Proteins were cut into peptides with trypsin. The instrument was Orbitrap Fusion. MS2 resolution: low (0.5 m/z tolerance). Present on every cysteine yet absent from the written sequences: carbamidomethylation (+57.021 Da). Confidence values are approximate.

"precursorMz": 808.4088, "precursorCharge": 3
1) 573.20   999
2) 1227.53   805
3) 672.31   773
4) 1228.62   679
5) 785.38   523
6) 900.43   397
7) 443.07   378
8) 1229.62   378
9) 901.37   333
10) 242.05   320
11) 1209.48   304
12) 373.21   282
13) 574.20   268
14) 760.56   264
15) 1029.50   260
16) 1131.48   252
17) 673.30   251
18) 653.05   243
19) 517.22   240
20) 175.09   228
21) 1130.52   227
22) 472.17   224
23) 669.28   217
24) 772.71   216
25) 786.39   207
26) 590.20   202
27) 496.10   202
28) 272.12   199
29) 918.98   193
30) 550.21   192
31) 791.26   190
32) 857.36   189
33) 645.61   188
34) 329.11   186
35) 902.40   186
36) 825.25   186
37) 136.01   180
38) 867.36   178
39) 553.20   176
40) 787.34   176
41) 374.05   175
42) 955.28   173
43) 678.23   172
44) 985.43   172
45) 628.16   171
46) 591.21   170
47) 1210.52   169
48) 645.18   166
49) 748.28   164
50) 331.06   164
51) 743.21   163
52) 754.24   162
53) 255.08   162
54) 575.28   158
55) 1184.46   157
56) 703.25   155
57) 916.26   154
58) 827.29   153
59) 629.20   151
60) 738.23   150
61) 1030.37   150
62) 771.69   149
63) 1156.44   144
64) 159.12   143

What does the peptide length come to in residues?
It has 21 residues.

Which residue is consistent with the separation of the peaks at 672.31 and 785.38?
The separation is 113.07, consistent with leucine or isoleucine (L/I) at residue mass 113.08.

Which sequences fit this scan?
1) ISDNSQYFIQPTEDLVTVTPR: 0.99

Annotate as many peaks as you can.
Imm-Y at 136.01; y1 at 175.09; y2-NH3 at 255.08; y2 at 272.12; y3 at 373.21; y4 at 472.17; b5 at 517.22; y5 at 573.20; y5 isotope at 574.20; b6-NH3 at 628.16; b6 at 645.18; y12-H2O 2+ at 669.28; y6 at 672.31; y6 isotope at 673.30; y12 2+ at 678.23; y7 at 785.38; y7 isotope at 786.39; b7-NH3 at 791.26; b15-H2O 2+ at 867.36; y8 at 900.43; b8 at 955.28; y9 at 1029.50; y9 isotope at 1030.37; y10 at 1130.52; y11 at 1227.53; y11 isotope at 1228.62

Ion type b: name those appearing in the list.
b5, b6 and b8.

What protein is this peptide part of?
Uncharacterized protein (Tery_3870, Q10XW5), residues 77 to 97.

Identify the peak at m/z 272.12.
At m/z 272.12 the ion is y2, which denotes the last 2 residues (PR), charge 1+.